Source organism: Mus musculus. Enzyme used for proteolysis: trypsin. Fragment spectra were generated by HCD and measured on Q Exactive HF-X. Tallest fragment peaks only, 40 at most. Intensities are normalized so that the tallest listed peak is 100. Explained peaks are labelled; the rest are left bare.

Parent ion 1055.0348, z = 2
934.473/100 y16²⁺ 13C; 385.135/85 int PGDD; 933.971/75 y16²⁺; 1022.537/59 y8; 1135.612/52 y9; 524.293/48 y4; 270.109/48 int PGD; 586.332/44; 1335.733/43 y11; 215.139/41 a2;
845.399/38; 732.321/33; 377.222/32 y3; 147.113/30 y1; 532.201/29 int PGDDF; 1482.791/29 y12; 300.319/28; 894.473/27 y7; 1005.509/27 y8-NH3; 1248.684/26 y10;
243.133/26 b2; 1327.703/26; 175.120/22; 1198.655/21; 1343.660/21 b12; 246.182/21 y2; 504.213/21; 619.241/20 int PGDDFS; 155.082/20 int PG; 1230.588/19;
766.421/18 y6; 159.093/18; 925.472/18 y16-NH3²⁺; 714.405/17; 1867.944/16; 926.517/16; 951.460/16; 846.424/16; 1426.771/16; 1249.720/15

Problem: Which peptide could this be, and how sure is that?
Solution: LEPGDDFSLIQQEIFMVK - almost certain

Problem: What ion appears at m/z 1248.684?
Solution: Identity of m/z 1248.684: y10 - the last 10 residues (LIQQEIFMVK), charge 1+.